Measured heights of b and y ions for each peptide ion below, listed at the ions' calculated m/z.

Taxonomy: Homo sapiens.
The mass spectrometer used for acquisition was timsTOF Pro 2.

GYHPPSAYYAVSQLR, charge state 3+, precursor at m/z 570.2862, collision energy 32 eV
288.203,75% y2+
337.203,35% y6++
358.151,60% b3+
416.262,66% y3+
437.198,57% b8++
455.204,48% b4+
503.294,51% y4+
602.362,31% y5+
639.289,47% b6+
673.399,62% y6+
676.354,68% y12++
710.326,100% b7+
711.328,59% b13++
836.462,95% y7+
873.389,97% b8+
999.526,17% y8+
1036.452,36% b9+
1107.489,49% b10+

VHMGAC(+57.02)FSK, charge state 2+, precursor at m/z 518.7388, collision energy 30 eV
381.213,87% y3+
656.264,25% b6+
669.302,100% y6+
800.343,81% y7+
803.333,92% b7+
937.402,28% y8+

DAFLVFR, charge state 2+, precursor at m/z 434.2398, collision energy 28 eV
322.187,86% y2+
421.256,41% y3+
534.340,73% y4+
681.408,100% y5+
752.445,29% y6+

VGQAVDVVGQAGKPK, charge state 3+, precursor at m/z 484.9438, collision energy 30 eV
285.156,73% b3+
343.203,100% y7++
356.193,47% b4+
372.261,99% y3+
429.282,75% y4+
455.261,49% b5+
500.319,52% y5+
570.288,49% b6+
584.838,68% y12++
628.378,44% y6+
669.357,36% b7+
685.399,47% y7+
784.468,94% y8+
883.536,40% y9+
998.563,28% y10+
1097.631,43% y11+

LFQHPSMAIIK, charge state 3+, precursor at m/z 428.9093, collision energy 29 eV
260.197,36% y2+
312.169,40% b5++
373.281,78% y3+
444.318,63% y4+
526.277,43% b4+
575.359,25% y5+
586.318,60% y10++
662.391,26% y6+
710.362,48% b6+
759.443,100% y7+
841.403,60% b7+
896.502,42% y8+
912.440,61% b8+
1025.524,73% b9+

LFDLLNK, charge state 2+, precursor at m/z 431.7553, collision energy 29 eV
261.156,6% y2+
261.160,5% b2+
489.271,42% b4+
602.351,42% y5+
602.355,100% b5+

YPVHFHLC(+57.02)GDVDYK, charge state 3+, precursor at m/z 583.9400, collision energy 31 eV
249.129,5% b4++
261.123,53% b2+
310.176,47% y2+
425.203,35% y3+
524.271,13% y4+
553.750,61% y9++
613.774,100% b10++
627.285,66% y10++
639.298,45% y5+
644.319,39% b5+
695.814,61% y11++
696.320,50% y6+
720.822,60% b12++
745.348,55% y12++
781.378,26% b6+
793.875,44% y13++
856.351,44% y7+
894.462,29% b7+
969.435,5% y8+
1106.494,24% y9+